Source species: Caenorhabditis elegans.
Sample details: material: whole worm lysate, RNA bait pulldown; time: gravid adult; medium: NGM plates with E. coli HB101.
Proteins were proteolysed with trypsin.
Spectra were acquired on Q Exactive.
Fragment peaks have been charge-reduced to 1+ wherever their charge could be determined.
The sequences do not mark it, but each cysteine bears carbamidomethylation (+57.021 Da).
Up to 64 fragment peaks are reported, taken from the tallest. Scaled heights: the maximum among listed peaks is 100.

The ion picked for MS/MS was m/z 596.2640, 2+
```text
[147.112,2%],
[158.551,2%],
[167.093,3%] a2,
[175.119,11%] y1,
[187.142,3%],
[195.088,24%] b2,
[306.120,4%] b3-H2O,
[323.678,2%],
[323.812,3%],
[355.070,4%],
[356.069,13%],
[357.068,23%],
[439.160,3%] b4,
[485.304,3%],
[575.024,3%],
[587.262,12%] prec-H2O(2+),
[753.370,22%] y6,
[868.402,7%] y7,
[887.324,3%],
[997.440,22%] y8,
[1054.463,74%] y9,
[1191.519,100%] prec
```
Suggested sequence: HGEDFQAMTR 0.99
Mass error: -0.3 ppm; Cleavages seen: 5 of 9; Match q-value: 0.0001; Organism: Caenorhabditis elegans; Precursor neutral mass: 1190.513 Da